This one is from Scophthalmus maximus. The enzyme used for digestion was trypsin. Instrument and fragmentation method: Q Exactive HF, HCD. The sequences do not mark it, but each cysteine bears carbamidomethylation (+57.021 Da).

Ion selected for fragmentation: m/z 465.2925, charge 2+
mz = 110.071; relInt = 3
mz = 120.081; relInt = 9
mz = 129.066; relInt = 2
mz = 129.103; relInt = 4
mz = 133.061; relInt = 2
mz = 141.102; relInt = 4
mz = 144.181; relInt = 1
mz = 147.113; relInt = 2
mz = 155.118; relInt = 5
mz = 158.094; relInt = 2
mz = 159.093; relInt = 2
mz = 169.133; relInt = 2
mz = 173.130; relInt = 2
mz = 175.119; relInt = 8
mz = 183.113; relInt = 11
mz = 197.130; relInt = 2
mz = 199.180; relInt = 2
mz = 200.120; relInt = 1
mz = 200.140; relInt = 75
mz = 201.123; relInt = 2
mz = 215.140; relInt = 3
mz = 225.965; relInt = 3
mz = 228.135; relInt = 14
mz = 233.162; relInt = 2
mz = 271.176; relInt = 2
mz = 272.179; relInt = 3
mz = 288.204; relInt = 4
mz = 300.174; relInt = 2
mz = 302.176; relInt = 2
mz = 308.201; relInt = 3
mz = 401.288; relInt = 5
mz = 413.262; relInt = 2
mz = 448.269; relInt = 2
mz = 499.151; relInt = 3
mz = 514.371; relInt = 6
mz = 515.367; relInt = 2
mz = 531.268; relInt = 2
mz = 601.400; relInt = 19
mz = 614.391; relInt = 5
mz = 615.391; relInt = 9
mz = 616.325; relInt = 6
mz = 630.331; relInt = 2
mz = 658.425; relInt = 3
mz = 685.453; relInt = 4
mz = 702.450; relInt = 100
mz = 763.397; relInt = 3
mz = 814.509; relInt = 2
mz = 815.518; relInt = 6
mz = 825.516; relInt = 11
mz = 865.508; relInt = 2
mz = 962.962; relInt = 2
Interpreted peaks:
158.094	y1-NH3
173.130	internal SL-CO
175.119	y1
183.113	internal SL-H2O
197.130	internal IT-H2O
200.140	a2
201.123	internal SL
215.140	internal IT
228.135	b2
271.176	y2-NH3
288.204	y2
401.288	y3
514.371	y4
601.400	y5
702.450	y6
Top hit: NITSLLLR
Probability correct: 0.99
Modified residues: none
Chemical formula: C41H76N12O12
Explained intensity: 68%
Cleavages seen: 6 of 7
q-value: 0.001
Measured neutral mass: 928.570 Da